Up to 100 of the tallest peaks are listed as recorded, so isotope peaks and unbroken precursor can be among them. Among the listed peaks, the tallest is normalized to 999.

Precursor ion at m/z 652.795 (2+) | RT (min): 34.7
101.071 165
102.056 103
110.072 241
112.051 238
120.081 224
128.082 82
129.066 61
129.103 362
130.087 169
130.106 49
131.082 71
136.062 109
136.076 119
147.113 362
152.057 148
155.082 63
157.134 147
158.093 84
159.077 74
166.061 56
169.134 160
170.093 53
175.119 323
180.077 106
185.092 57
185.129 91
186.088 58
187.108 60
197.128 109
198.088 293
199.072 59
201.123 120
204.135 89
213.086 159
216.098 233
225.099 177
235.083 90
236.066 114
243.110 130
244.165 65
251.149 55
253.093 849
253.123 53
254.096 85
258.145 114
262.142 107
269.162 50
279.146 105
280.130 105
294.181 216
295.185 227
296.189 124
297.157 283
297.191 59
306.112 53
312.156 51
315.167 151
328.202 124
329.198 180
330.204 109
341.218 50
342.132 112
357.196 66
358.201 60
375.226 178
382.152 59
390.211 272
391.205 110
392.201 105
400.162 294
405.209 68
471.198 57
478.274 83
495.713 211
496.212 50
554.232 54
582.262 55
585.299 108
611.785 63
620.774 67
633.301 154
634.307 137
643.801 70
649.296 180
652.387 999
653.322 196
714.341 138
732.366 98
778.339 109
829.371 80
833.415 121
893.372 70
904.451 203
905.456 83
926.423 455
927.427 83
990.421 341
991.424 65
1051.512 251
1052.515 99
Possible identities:
* QSVPDEPM[Oxidation]TER: secure
Chemical formula: C52H85N15O22S
Bond coverage: 7 of 10
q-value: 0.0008
Observed mass: 1303.575 Da
Order not shown by the fragments: Q1-S2, P7-M8, T9-E10
Explained peaks: 101.071 is a1+ | 102.056 is imm E | 158.093 is y1-NH3+ | 175.119 is y1+ | 198.088 is b2-H2O+ | 199.072 is b2-NH3+ | 216.098 is b2+ | 297.157 is b3-H2O+ | 312.156 is int(VPD) | 315.167 is b3+ | 342.132 is int(PDE) | 405.209 is y3+ | 495.713 is y8++ | 496.212 is y8++ 13C | 585.299 is y5-CH4SO+ | 649.296 is y5+ | 714.341 is y6-CH4SO+ | 778.339 is y6+ | 829.371 is y7-CH4SO+ | 893.372 is y7+ | 926.423 is y8-CH4SO+ | 927.427 is y8-CH4SO+ 13C | 990.421 is y8+ | 991.424 is y8+ 13C

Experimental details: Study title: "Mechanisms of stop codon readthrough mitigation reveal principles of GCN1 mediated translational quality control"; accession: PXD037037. The study covers Caenorhabditis elegans and Homo sapiens. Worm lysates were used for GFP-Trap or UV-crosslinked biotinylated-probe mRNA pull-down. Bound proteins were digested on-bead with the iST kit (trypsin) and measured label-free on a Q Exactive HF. Peptides were produced with trypsin as the protease. Fragmentation: HCD; instrument: Q Exactive HF.